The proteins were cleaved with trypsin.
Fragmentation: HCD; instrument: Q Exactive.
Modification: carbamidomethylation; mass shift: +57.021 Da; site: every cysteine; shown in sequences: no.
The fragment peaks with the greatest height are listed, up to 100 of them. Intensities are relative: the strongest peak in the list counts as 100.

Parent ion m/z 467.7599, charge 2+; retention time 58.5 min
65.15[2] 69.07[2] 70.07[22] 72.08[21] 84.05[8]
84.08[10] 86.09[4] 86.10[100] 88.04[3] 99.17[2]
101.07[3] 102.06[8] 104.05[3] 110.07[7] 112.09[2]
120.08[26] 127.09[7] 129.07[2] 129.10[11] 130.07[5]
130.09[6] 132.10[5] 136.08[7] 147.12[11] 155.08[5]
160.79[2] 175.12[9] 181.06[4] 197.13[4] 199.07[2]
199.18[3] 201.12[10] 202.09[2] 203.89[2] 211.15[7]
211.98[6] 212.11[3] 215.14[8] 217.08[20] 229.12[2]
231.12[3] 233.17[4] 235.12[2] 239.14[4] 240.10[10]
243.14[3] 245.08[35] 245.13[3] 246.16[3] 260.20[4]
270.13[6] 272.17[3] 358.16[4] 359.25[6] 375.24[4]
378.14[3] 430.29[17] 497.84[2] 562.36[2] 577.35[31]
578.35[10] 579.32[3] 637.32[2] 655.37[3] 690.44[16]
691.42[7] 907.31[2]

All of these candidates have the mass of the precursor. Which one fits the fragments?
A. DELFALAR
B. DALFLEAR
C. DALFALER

Option A.

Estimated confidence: 99%
Peak assignments: 84.05 = immonium E-H2O | 86.10 = immonium L/I | 88.04 = a1 | 102.06 = immonium E | 112.09 = immonium R-NH3 | 120.08 = immonium F | 175.12 = y1 | 215.14 = int(EL-CO) | 217.08 = a2 | 243.14 = int(EL) | 245.08 = b2 | 246.16 = y2 | 358.16 = b3 | 359.25 = y3 | 430.29 = y4 | 577.35 = y5 | 690.44 = y6